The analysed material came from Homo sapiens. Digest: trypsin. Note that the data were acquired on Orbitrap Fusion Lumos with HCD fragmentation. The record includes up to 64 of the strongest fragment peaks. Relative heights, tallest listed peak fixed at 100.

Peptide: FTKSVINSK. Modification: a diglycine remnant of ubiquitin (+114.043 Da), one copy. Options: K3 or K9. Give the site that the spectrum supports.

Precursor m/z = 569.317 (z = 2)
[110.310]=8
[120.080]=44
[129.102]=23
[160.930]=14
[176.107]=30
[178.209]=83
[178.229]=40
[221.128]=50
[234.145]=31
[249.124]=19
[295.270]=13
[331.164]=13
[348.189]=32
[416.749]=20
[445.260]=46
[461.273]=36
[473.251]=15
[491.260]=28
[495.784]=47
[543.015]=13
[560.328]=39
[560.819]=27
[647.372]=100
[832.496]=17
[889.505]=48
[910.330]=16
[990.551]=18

The modification must be on K3, not on K9, to fit y2 at 234.145, y4 at 461.273 and y6 at 647.372. Position of the modification: K3. Written out: FTK(gg)SVINSK.

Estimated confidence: 0.99
Peaks accounted for: 120.080 (imm. F), 129.102 (y1-H2O), 221.128 (a2), 234.145 (y2), 249.124 (b2), 331.164 (y3-NH3), 348.189 (y3), 445.260 (y7++), 461.273 (y4), 473.251 (b3-H2O), 491.260 (b3), 495.784 (y8++), 647.372 (y6), 889.505 (y7), 990.551 (y8)